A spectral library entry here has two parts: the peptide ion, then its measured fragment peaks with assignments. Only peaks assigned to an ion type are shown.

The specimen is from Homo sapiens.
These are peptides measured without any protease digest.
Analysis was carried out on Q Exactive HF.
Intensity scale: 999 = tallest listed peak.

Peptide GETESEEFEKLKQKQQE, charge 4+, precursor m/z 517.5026
148.0599;214 [y1] 159.0754;931 [a2] 187.0707;605 [b2] 258.1071;275 [y2-H2O] 259.0926;131 [y2-NH3]
370.2439;154 [int LKQ] 513.2558;169 [precursor-NH3⁴⁺] 532.2780;167 [y4] 550.9455;198 [y13³⁺] 571.3195;133 [y9-NH3²⁺]
579.8264;173 [y9²⁺] 653.3547;479 [y10²⁺] 660.3248;263 [y5] 708.8679;163 [y11-H2O²⁺] 709.3690;197 [y11-NH3²⁺]
717.8929;479 [y11²⁺] 782.3963;178 [y12²⁺] 817.3994;266 [y13-NH3²⁺] 825.9229;999 [y13²⁺]
Match confidence: 0.99